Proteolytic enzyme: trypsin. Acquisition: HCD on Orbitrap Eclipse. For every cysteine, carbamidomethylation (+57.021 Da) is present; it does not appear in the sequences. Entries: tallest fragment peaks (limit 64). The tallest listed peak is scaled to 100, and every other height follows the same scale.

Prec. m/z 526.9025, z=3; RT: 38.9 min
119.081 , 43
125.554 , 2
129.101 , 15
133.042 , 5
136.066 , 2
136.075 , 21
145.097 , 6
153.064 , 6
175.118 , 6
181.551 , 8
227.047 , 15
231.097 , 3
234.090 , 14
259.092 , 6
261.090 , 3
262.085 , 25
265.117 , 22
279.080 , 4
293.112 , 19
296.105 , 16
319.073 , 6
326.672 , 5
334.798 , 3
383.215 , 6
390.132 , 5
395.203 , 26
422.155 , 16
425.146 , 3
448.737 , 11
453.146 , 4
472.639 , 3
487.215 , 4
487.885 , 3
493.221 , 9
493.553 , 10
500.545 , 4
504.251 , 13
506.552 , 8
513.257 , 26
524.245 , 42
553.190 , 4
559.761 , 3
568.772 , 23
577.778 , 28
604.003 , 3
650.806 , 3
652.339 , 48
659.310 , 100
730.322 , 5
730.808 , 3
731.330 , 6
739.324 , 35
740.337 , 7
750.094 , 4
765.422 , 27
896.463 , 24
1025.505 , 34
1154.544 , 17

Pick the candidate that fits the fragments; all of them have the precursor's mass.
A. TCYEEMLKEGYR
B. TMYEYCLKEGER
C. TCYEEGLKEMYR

Answer: A
Series b and y, matched ions: 17 for A, 2 for B and 11 for C.

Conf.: 99%
Labelled peaks:
| m/z | ion |
|---|---|
| 133.042 | imm(C(cam)) |
| 136.075 | imm(Y) |
| 175.118 | y1 |
| 231.097 | internal-EE-CO |
| 234.090 | a2 |
| 259.092 | internal-EE |
| 261.090 | internal-EM |
| 262.085 | b2 |
| 265.117 | internal-YE-CO |
| 293.112 | internal-YE |
| 326.672 | y5^2 |
| 383.215 | y6^2 |
| 390.132 | internal-EEM |
| 395.203 | y3 |
| 422.155 | internal-YEE |
| 425.146 | b3 |
| 448.737 | y7^2 |
| 453.146 | internal-CYE |
| 493.221 | y11^3 |
| 493.553 | y11^3 13C |
| 504.251 | y8-H2O^2 |
| 513.257 | y8^2 |
| 524.245 | y4 |
| 553.190 | internal-YEEM |
| 568.772 | y9-H2O^2 |
| 577.778 | y9^2 |
| 652.339 | y5 |
| 659.310 | y10^2 |
| 730.322 | y11-H2O^2 |
| 730.808 | y11-NH3^2 |
| 739.324 | y11^2 |
| 765.422 | y6 |
| 896.463 | y7 |
| 1025.505 | y8 |
| 1154.544 | y9 |